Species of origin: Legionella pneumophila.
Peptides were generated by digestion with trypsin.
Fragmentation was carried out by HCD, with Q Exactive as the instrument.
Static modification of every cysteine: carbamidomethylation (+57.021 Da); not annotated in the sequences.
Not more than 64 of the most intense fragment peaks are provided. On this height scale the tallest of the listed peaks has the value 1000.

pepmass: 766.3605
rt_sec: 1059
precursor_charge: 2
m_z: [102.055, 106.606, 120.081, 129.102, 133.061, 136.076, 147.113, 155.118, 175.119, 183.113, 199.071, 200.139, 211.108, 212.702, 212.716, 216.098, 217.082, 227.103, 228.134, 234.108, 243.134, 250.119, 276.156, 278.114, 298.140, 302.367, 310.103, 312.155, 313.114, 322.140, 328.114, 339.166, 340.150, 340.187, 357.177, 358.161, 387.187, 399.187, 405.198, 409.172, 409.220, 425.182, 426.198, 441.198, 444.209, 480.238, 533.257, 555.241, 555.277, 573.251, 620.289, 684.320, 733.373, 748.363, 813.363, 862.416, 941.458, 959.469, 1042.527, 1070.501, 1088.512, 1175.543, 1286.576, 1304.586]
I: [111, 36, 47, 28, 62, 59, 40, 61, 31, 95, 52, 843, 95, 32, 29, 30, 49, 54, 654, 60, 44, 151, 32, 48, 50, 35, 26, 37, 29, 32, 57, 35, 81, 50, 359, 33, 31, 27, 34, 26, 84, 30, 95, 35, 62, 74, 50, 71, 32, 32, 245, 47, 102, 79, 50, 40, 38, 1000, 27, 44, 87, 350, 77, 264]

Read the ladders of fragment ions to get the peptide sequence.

With a charge of 2+, the precursor at m/z 766.3605 amounts to 1530.706 Da as a neutral molecule.

y-ion series, C-terminus onward, starting at 19.018 (water plus a proton):
y1 147.113: +128.095 = K
y2 276.156: +129.043 = E
y3 405.198: +129.042 = E
y4 533.257: +128.059 = Q
y5 620.289: +87.032 = S
y6 733.373: +113.084 = L/I
y7 862.416: +129.043 = E
y8 959.469: +97.053 = P
y9 1088.512: +129.043 = E
y10 1175.543: +87.031 = S
y11 1304.586: +129.043 = E
MH+ - last y ion: 227.13 = a gap that could be A + R, or L/I + N, or Q + V

b series, read from the N-terminus, beginning at a proton (1.007):
b2 228.134: +227.127 = a gap that could be A + R, or L/I + N, or Q + V
b3 357.177: +129.043 = E
b4 444.209: +87.032 = S
b5 573.251: +129.042 = E

These steps get as far as <227.127>ESEPELSQEEK, leaving the gaps open. Leu and Ile weigh the same, so both are written L.

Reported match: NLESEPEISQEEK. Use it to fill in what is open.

227.127: NL, 227.127 by calculation
Total: 1530.705 Da calculated, 1530.706 Da from the precursor.

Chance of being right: 99%
Fragment ions: 147.11 y_1, 276.16 y_2, 405.20 y_3, 533.26 y_4, 620.29 y_5, 733.37 y_6, 862.42 y_7, 959.47 y_8, 480.24 y_8²⁺, 1088.51 y_9, 1175.54 y_10, 1304.59 y_11, 228.13 b_2, 357.18 b_3, 444.21 b_4, 573.25 b_5, 129.10 y_1-H2O, 387.19 y_3-H2O, 941.46 y_8-H2O, 1070.50 y_9-H2O, 1286.58 y_11-H2O, 211.11 b_2-NH3, 339.17 b_3-H2O, 340.15 b_3-NH3, 426.20 b_4-H2O, 555.24 b_5-H2O, 200.14 a_2, 199.07 internal-ES-H2O, 216.10 internal-SQ, 217.08 internal-ES, 227.10 internal-EP, 243.13 internal-LE, 340.19 internal-PEI, 555.28 internal-PEISQ, 684.32 internal-PEISQE, 102.06 E immonium